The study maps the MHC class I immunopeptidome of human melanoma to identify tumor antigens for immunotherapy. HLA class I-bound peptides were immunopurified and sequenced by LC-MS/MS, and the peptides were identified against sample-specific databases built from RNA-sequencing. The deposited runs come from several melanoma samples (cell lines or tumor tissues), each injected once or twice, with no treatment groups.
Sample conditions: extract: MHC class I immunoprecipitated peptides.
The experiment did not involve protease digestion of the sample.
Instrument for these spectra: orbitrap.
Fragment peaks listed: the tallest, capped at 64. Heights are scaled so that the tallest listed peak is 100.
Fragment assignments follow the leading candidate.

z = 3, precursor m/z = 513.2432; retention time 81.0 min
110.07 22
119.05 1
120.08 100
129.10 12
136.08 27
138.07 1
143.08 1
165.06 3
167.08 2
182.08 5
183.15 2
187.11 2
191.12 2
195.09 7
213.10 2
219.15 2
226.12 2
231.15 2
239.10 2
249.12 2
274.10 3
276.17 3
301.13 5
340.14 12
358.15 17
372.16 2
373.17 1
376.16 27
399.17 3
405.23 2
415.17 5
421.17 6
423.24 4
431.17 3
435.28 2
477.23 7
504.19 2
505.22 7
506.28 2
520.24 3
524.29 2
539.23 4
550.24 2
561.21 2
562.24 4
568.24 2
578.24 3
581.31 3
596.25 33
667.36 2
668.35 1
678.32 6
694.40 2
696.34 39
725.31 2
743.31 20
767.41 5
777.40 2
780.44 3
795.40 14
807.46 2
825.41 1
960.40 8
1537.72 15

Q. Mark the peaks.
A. 120.08 [immonium F], 696.34 [b6], 596.25 [y5], 136.08 [immonium Y], 376.16 [y3], 743.31 [y6], 358.15 [y3-H2O], 1537.72 [p], 795.40 [b7], 195.09 [internal-HG], 505.22 [internal-FGYH], 421.17 [internal-FTGD], 678.32 [b6-H2O], 301.13 [internal-YH], 182.08 [y1], 767.41 [a7], 415.17 [internal-GYHG], 539.23 [y4], 423.24 [b3], 274.10 [internal-TGD], 276.17 [b2], 581.31 [b5], 405.23 [b3-H2O], 372.16 [y6^2], 239.10 [y2], 249.12 [internal-FT], 506.28 [b4-H2O], 524.29 [b4], 777.40 [b7-H2O], 373.17 [internal-TGDV], 668.35 [a6]

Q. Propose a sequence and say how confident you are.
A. KFFTGDVFGYHGY
Assignment confidence: 99%
Other possibilities: n/a

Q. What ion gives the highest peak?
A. Ion immonium F is the peak at m/z 120.08: the immonium ion of phenylalanine.

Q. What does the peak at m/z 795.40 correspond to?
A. m/z 795.40, ion b7, the first 7 residues (KFFTGDV), charge 1+.

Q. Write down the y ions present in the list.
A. y1, y2, y3, y4, y5 and y6.